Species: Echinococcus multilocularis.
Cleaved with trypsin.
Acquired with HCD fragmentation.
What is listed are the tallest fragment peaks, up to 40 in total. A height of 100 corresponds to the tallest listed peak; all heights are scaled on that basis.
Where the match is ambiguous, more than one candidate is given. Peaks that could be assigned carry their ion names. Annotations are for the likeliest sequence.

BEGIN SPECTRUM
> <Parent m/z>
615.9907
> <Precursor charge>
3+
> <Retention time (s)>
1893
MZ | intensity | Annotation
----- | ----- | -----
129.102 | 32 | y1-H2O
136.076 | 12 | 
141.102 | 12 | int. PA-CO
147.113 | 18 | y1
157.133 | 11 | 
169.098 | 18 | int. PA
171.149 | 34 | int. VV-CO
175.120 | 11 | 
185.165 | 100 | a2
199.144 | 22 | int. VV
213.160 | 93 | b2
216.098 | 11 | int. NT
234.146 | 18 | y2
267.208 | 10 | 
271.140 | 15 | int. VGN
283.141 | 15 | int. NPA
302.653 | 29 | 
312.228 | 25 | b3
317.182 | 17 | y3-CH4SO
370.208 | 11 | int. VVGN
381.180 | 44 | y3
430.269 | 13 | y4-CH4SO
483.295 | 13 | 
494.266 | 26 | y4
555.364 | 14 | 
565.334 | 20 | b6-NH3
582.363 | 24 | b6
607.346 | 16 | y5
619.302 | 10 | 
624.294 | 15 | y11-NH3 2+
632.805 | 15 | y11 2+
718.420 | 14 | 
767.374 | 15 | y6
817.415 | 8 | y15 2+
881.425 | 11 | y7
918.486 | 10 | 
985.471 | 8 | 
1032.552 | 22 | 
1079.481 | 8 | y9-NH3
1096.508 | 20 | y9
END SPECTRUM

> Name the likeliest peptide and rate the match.
VLVVGNPANTNC(cam)LIM(ox)SK
Est. probability: 0.99

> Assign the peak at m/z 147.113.
m/z 147.113 = y1; the last residue (K), charge 1+.